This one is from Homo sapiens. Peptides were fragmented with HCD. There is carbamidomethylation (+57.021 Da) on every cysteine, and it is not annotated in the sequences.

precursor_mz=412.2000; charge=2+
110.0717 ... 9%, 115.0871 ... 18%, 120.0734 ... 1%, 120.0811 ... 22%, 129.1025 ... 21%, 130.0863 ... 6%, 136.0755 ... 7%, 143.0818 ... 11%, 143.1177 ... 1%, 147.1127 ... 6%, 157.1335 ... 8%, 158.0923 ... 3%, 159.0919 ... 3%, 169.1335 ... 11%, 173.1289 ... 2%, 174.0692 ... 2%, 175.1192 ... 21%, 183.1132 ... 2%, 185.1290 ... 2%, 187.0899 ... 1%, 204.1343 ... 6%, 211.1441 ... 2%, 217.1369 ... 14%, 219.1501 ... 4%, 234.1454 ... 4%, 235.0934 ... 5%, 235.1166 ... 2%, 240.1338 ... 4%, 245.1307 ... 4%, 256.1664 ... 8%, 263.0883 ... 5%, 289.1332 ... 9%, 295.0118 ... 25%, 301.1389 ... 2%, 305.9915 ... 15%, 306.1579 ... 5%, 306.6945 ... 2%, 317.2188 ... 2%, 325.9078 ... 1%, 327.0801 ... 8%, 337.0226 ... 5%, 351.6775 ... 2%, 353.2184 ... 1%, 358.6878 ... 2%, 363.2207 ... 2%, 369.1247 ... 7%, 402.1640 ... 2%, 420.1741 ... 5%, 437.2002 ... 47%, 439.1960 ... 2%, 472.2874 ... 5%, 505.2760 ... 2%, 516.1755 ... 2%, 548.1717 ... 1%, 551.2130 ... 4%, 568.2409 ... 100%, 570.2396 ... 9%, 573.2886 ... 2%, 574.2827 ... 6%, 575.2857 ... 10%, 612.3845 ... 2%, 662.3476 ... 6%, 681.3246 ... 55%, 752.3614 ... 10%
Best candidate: AAIMMMR
Probability correct: 0.90
PTMs: none
Elemental formula: C33H62N10O8S3
Share of listed intensity explained: 58%
Bonds covered: 6 of 6
Protein match: Serpin B6 (SERPINB6, P35237)
Observed mass: 822.385 Da
Fragment assignments: 115.0871 -> a(2) | 143.0818 -> b(2) | 157.1335 -> internal-AI-CO | 158.0923 -> y(1)-NH3 | 175.1192 -> y(1) | 185.1290 -> internal-AI | 217.1369 -> internal-IM-CO | 235.0934 -> internal-MM-CO | 245.1307 -> internal-IM | 256.1664 -> b(3) | 263.0883 -> internal-MM | 289.1332 -> y(2)-NH3 | 306.1579 -> y(2) | 420.1741 -> y(3)-NH3 | 437.2002 -> y(3) | 551.2130 -> y(4)-NH3 | 568.2409 -> y(4) | 681.3246 -> y(5) | 752.3614 -> y(6)